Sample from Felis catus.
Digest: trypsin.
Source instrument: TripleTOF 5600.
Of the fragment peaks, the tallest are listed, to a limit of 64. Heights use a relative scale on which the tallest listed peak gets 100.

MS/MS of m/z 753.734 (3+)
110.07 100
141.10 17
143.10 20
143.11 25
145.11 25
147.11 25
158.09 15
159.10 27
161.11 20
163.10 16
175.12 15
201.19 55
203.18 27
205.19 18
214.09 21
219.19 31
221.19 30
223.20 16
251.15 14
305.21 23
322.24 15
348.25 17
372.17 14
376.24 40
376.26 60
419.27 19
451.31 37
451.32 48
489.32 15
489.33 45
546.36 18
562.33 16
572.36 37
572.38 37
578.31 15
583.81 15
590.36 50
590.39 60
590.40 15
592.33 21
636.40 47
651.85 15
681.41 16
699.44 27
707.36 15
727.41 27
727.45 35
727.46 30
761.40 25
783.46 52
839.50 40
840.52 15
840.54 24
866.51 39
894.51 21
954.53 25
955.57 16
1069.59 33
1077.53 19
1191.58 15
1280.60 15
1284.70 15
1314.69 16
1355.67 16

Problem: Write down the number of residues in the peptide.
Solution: 14 residues.

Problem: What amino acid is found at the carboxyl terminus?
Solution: Lysine (K)

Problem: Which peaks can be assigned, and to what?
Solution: 451.32: y1; 636.40: y3; 783.46: y4; 489.33: b2; 590.39: b3; 727.45: b4; 840.52: b5; 866.51: y5-CH4SO; 572.38: b3-H2O; 110.07: imm(H); 305.21: cleaved tag

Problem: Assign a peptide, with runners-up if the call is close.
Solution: {"(itraq8)-AITHLNNNFM(ox)FGQK(itraq8)": "very high, 98%"}

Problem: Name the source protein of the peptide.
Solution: RRM domain-containing protein (HNRNPL, A0ABI8AAC1), residues 471 to 484.

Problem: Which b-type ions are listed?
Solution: b2, b3, b4 and b5.

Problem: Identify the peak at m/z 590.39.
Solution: m/z: 590.39 | Ion: b3 | Description: the first 3 residues (AIT), charge 1+

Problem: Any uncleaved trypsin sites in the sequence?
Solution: Missed sites: 0.